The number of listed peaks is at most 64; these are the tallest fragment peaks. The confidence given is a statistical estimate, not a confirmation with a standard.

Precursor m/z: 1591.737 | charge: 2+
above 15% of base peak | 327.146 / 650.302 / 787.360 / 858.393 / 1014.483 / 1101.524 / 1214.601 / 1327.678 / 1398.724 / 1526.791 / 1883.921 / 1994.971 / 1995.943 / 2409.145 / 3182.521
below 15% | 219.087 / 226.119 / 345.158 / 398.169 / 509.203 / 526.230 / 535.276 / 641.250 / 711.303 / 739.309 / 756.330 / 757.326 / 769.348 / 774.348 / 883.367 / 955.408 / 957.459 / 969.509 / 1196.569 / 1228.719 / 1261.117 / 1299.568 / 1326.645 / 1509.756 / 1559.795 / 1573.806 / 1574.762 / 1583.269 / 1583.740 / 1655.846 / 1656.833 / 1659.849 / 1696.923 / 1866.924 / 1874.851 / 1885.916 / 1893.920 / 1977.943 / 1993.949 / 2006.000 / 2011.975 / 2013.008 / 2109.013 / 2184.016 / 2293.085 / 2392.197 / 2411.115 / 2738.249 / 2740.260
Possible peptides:
1. GTWVSNEPQGDQPMEQAIISGVAHDTSEAK (prob. 0.99)
Explained intensity: 66%
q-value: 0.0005
Protein's organism: Streptomyces rimosus
Measured neutral mass: 3181.459 Da
Residues whose order the peaks leave open: G1-W3, V4-E7, P8-Q9, G10-D11, P13-M14, T26-K30
Peak labels: y5 535.276; y6 650.302; y7 787.360; y8 858.393; y9 957.459; y10 1014.483; y11 1101.524; y12 1214.601; y13 1327.678; y14 1398.724; y15 1526.791; y16 1655.846; y18 1883.921; y19 2011.975; y21 2184.016; y23 2409.145; b3 345.158; b7 774.348; b12 1299.568; y7-H2O 769.348; y12-H2O 1196.569; y15-NH3 1509.756; y18-NH3 1866.924; y19-H2O 1993.949; y19-NH3 1994.971; y20-H2O 2109.013; b3-H2O 327.146; b7-H2O 756.330; b7-NH3 757.326; internal PQ 226.119; internal PQGD 398.169; internal PQGDQ 526.230

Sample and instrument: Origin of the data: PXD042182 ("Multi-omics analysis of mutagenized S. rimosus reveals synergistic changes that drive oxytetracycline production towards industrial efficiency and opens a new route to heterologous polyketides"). Taxonomy: Streptomyces rimosus subsp. rimosus. Experimental condition: material: cells. The peptides result from digestion with trypsin. Which instrument? Q Exactive HF. Charge deconvolution was applied to those fragments whose charge was readable.